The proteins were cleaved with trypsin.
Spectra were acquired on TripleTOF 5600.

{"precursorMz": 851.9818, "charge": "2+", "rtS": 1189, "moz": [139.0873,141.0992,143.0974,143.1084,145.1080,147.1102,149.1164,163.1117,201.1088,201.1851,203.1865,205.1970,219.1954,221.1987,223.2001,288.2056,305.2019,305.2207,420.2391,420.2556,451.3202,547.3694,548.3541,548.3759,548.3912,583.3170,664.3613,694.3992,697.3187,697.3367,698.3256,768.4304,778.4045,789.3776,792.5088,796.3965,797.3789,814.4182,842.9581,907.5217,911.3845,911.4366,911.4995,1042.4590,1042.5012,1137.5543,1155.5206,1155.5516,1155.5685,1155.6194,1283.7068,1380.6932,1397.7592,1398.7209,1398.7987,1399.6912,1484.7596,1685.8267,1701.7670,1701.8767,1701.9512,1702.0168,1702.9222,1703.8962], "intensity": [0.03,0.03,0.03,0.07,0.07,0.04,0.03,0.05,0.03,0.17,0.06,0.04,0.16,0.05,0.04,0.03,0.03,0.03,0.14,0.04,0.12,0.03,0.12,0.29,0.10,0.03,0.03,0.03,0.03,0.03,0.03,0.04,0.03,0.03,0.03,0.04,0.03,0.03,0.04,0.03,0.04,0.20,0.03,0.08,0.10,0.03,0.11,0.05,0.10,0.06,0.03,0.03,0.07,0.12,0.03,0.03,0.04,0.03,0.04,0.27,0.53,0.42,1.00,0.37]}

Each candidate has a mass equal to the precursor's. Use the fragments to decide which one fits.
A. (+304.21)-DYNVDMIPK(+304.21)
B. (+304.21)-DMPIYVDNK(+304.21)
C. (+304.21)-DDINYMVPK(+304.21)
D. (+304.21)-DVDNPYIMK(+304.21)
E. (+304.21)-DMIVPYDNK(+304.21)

The answer is (+304.21)-DYNVDMIPK(+304.21), option A.

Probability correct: 0.99
Ion assignments:
y(1): 451.3202
y(2): 548.3759
y(4): 792.5088
y(5): 907.5217
y(8): 1283.7068
b(1): 420.2391
b(3): 697.3367
b(5): 911.4366
b(6): 1042.5012
b(7): 1155.5685
b(4)-18: 778.4045
b(7)-18: 1137.5543
precursor-18^2: 842.9581